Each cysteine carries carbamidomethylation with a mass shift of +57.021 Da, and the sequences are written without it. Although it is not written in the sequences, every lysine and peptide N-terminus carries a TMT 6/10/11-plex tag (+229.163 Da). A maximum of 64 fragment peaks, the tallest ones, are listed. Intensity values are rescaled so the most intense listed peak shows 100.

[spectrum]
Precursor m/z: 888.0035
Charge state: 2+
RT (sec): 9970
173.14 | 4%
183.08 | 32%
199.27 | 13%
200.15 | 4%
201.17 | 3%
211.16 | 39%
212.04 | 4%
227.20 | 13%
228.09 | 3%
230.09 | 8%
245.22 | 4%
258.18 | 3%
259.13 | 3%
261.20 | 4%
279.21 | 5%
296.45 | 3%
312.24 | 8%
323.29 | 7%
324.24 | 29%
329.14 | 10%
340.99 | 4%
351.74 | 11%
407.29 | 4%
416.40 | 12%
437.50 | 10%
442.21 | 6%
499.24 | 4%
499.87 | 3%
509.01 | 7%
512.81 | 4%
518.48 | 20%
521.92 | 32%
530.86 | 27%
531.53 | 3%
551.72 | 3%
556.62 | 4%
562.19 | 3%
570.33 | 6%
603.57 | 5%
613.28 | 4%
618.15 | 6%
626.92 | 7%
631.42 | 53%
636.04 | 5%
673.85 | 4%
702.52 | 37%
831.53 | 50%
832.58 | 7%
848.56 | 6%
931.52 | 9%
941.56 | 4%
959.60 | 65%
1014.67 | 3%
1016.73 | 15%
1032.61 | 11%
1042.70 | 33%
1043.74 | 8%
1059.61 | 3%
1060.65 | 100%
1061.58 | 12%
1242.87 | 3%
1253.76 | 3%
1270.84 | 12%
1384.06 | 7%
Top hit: CGAIAEQTPILLLF - high, 99%
Modified residues: only the fixed ones | Elemental formula: C79[13C]4H136N17[15N]O22S | Calculated mass: 1773.9902 Da | Share of listed intensity explained: 53% | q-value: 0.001 | From protein: Leucine-rich PPR motif-containing protein, mitochondrial (LRPPRC, P42704) | Protein's organism: Homo sapiens | Measured neutral mass: 1773.992 Da | Specificity: one end was not made by the enzyme | Residues the ladder does not order: C1-A3, P9-I10, L13-F14
Interpreted peaks: 261.20 y2-H2O | 279.21 y2 | 518.48 b3 | 603.57 a4 | 631.42 b4 | 702.52 b5 | 831.53 b6 | 832.58 b6 isotope | 931.52 a7 | 941.56 b7-H2O | 959.60 b7 | 1032.61 a8 | 1042.70 b8-H2O | 1043.74 b8-H2O isotope | 1060.65 b8 | 1061.58 b8 isotope | 1242.87 a10 | 1253.76 b10-NH3 | 1270.84 b10

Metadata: Origin (species): Homo sapiens. enzyme=trypsin. Spectra were recorded on Orbitrap Fusion using HCD fragmentation. Fragment m/z values are accurate only to about 0.5.